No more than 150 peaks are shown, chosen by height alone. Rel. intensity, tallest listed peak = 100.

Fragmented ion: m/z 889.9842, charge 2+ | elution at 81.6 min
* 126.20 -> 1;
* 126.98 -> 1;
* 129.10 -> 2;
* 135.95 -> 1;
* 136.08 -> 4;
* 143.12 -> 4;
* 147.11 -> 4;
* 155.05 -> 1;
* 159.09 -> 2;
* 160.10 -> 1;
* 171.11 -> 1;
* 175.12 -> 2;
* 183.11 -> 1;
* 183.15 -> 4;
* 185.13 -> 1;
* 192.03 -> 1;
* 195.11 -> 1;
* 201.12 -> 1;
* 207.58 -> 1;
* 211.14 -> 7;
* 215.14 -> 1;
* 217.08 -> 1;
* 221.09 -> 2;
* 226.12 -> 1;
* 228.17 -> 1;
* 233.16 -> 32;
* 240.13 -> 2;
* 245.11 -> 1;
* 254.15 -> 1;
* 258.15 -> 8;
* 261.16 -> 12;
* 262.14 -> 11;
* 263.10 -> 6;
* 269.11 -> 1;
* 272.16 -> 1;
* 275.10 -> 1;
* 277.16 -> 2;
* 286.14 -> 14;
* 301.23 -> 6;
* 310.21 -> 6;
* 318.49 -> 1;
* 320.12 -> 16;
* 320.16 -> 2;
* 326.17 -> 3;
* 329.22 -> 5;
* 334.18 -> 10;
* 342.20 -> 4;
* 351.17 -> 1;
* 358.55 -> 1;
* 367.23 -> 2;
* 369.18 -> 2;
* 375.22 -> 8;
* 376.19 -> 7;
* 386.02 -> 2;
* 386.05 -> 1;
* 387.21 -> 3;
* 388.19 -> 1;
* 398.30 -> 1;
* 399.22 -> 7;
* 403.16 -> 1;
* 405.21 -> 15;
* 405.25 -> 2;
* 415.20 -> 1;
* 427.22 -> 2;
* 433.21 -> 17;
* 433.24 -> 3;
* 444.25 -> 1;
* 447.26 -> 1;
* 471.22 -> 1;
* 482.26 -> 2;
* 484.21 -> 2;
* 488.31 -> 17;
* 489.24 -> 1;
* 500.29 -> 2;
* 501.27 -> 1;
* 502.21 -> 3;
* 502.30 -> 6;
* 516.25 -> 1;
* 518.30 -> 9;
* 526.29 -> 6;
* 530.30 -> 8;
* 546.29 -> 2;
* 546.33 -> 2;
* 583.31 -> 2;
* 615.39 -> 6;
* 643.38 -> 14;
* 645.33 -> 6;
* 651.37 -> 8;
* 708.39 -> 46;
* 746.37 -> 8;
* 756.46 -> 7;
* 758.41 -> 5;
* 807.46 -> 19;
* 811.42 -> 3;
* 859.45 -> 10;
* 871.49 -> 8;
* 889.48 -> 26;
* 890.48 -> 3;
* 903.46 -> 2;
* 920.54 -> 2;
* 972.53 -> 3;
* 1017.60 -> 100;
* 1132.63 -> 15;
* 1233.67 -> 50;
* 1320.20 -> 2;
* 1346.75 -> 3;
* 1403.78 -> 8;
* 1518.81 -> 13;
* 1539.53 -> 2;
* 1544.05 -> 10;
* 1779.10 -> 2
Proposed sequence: IFDGITDPLVGYLIDK
Certainty: 99%
Precursor error: +2.0 ppm
Share of listed intensity explained: 73%
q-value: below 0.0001
Neutral mass: 1777.954 Da
Order not shown by the fragments: I1-F2
Assignments: 129.10 is y(1)-18, 136.08 is Imm-Y, 143.12 is int(GI-28), 147.11 is y(1), 171.11 is int(GI), 183.15 is int(PL-28), 211.14 is int(PL), 215.14 is int(IT), 217.08 is int(TD), 221.09 is int(GY), 233.16 is a(2), 245.11 is y(2)-17, 254.15 is int(GIT-18), 261.16 is b(2), 262.14 is y(2), 263.10 is int(FD), 272.16 is int(GIT), 277.16 is int(YL), 286.14 is int(DGI), 310.21 is int(PLV), 320.12 is int(FDG), 320.16 is int(VGY), 326.17 is int(DPL), 334.18 is int(GYL), 342.20 is int(LID), 367.23 is int(PLVG), 375.22 is y(3), 376.19 is b(3), 405.21 is a(4), 415.20 is b(4)-18, 427.22 is int(ITDP), 433.21 is b(4), 447.26 is int(GYLI), 488.31 is y(4), 518.30 is a(5), 530.30 is int(PLVGY), 546.29 is b(5), 643.38 is int(PLVGYL), 651.37 is y(5), 708.39 is y(6), 807.46 is y(7), 920.54 is y(8), 1017.60 is y(9), 1132.63 is y(10), 1233.67 is y(11), 1346.75 is y(12), 1403.78 is y(13), 1518.81 is y(14)

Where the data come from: Experimental condition: organism: Treponema phagedenis; material: cell pellet. Digested with trypsin. The experiment used Q Exactive as its mass spectrometer.